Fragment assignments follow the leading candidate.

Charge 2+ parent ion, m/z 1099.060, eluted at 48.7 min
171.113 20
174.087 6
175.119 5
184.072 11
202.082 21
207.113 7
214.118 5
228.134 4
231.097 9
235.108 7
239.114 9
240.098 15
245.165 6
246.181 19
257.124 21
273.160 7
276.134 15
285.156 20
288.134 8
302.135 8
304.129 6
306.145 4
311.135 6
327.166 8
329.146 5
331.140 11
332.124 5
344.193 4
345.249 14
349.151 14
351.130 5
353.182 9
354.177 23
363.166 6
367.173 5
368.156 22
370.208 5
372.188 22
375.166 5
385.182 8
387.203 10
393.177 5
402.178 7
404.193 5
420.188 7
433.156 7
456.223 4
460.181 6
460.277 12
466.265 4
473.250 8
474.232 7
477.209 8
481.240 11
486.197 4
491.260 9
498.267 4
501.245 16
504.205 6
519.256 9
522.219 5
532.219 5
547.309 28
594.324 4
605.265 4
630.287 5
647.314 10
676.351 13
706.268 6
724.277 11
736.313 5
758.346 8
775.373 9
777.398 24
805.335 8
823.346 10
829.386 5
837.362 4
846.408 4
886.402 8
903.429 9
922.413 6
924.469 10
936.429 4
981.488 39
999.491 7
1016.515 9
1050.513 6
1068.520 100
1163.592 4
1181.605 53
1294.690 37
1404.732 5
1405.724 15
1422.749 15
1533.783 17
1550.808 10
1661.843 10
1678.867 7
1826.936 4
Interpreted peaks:
246.181: y2 +VK
345.249: y3 +V
460.277: y4 +D
547.309: y5 +S
676.351: y6 +E
777.398: y7 +T
924.469: y8 +F
981.488: y9 +G
1068.520: y10 +S
1181.605: y11 +I
1294.690: y12 +L
1422.749: y13 +Q
1550.808: y14 +Q
1678.867: y15 +Q
171.113: b2 +AV
285.156: b3 +N
372.188: b4 +S
519.256: b5 +F
647.314: b6 +Q
775.373: b7 +Q
903.429: b8 +Q
1016.515: b9 +L
1050.513: y10-H2O
1163.592: y11-H2O
1404.732: y13-H2O
1405.724: y13-NH3
1533.783: y14-NH3
1661.843: y15-NH3
354.177: b4-H2O
501.245: b5-H2O
630.287: b6-NH3
758.346: b7-NH3
886.402: b8-NH3
999.491: b9-NH3
344.193: a4
491.260: a5
174.087: NS-CO internal
184.072: NS-H2O internal
202.082: NS internal
207.113: SF-CO internal
214.118: VN internal
231.097: TE internal
235.108: SF internal
257.124: QQ internal
276.134: FQ internal
288.134: GFT-H2O internal
302.135: SDV internal
306.145: GFT internal
331.140: NSF-H2O internal
349.151: NSF internal
363.166: SFQ internal
370.208: QQL internal
385.182: QQQ internal
393.177: SGFT internal
404.193: FQQ internal
433.156: TESD internal
477.209: NSFQ internal
498.267: QQQL internal
Possible identities:
1) AVNSFQQQLISGFTESDVVK (prob. 99%)
Modified residues: none
Formula: C97H153N25O33
Calculated monoisotopic mass: 2196.1063 Da
Intensity explained: 74%
Bonds covered: 17 of 19
From protein: Exported protein (VSAL_II0821, B6ES89)
Measured neutral mass: 2196.105 Da

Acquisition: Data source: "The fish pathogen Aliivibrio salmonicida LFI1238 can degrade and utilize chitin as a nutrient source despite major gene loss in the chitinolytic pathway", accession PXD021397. Sample: Aliivibrio salmonicida LFI1238. Sample details: strain: LFI1238; medium: minimal medium with 1% beta-chitin as sole carbon source; time: mid-exponential phase. The sample was digested using trypsin. Acquisition details: instrument Q Exactive, fragmentation HCD.